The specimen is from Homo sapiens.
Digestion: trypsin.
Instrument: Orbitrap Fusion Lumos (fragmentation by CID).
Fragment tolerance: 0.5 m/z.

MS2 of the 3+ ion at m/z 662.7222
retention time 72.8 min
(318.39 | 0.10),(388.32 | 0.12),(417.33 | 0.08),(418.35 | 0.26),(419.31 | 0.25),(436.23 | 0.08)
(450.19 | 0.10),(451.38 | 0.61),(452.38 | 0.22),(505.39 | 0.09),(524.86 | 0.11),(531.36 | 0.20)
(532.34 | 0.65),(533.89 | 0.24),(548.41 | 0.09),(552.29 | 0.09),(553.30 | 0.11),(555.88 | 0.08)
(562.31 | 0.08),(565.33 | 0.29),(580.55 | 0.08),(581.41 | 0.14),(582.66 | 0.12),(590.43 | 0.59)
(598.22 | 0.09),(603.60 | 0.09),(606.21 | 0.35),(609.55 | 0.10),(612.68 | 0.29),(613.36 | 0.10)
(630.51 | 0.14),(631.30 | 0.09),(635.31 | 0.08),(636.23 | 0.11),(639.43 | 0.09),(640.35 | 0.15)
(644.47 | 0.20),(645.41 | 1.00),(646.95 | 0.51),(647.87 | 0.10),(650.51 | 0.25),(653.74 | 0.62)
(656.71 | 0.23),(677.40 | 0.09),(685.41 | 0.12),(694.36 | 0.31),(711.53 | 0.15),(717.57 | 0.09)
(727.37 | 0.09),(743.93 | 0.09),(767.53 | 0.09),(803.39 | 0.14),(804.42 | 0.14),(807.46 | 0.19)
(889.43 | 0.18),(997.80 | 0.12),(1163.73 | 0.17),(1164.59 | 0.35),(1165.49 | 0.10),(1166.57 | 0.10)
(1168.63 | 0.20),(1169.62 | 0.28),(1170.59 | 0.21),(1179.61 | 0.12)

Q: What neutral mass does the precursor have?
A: 1985.145 Da, i.e. (m/z − 1.00728) × 3.

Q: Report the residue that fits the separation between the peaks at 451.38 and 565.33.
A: Between the peaks lies a gap of 113.95, matching asparagine (N), for which the residue mass is 114.04.

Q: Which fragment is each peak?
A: y9^2 at 653.74; y1 at 451.38; b8^2 at 590.43; b9^2 at 646.95; y3 at 694.36; y2 at 565.33; b7^2 at 533.89; precursor-H2O^3 at 656.71; y1 M+1 at 452.38; y4 at 807.46; b10^2 at 711.53; b8-H2O^2 at 581.41; b8 at 1179.61; b2 at 553.30; b6^2 at 505.39; y3-NH3 at 677.40; y10^2 at 717.57

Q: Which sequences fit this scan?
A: {"(+304.21)-FTQTNIGIIENK(+304.21)": "99%"}

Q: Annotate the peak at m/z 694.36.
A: Ion: y3. m/z: 694.36. Corresponds to the last 3 residues (ENK), charge 1+.

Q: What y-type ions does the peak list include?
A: y1, y2, y3, y4, y9 and y10.